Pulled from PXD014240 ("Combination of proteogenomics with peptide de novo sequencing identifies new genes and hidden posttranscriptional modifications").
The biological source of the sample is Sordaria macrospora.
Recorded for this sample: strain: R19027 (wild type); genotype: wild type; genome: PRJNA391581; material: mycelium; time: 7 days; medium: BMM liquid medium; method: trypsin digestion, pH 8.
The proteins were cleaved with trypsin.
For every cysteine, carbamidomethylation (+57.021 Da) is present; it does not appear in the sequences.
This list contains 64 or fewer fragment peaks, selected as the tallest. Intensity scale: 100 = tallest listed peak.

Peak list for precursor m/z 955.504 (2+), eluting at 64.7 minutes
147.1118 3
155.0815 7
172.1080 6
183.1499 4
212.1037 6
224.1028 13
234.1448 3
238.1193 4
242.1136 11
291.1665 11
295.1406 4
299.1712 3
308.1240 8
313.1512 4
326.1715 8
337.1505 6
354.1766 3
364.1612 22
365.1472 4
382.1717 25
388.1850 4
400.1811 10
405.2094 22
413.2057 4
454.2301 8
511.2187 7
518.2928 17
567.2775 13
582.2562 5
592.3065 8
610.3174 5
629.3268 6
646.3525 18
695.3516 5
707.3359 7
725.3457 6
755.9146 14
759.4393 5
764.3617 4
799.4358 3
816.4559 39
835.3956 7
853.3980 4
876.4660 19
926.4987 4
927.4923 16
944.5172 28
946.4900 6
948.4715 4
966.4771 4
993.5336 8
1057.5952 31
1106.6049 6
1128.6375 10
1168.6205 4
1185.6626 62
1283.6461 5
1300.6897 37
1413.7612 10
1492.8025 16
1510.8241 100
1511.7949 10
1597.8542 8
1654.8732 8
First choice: TGPGSPLDGAIQGLQINGSK
Posterior probability: 99%
Other candidates: none
Mods: none; Elemental formula: C81H136N24O29; Cleavages seen: 18 of 19; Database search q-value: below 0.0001; Source protein: Glycogen [starch] synthase (SMACR_06646, A0A8S8ZZL8); Location: 688-707; Protein's organism: Sordaria macrospora; Precursor neutral mass: 1908.993 Da; Stretches of unproven order: T1-G2
Annotated peaks: {"y1": 147.1118, "int. GP": 155.0815, "int. GPG": 212.1037, "int. PGS-H2O": 224.1028, "y2": 234.1448, "b3-H2O": 238.1193, "int. PGS": 242.1136, "y3": 291.1665, "b4-H2O": 295.1406, "int. IQG": 299.1712, "b4": 313.1512, "int. PLD": 326.1715, "b5-H2O": 382.1717, "y4-NH3": 388.1850, "b5": 400.1811, "y4": 405.2094, "int. SPLD": 413.2057, "int. PLDGA": 454.2301, "y5": 518.2928, "int. PGSPLD": 567.2775, "b7-H2O": 592.3065, "b7": 610.3174, "y6-NH3": 629.3268, "y6": 646.3525, "b8-H2O": 707.3359, "b8": 725.3457, "y15++": 755.9146, "y7": 759.4393, "b9-H2O": 764.3617, "y16++": 799.4358, "y8": 816.4559, "b10-H2O": 835.3956, "b10": 853.3980, "y18++": 876.4660, "y9-H2O": 926.4987, "y9-NH3": 927.4923, "y9": 944.5172, "precursor-H2O++": 946.4900, "b11-H2O": 948.4715, "b11": 966.4771, "y10": 1057.5952, "y11": 1128.6375, "y12-NH3": 1168.6205, "y12": 1185.6626, "y13-NH3": 1283.6461, "y13": 1300.6897, "y14": 1413.7612, "y15-H2O": 1492.8025, "y15": 1510.8241, "y16": 1597.8542, "y17": 1654.8732}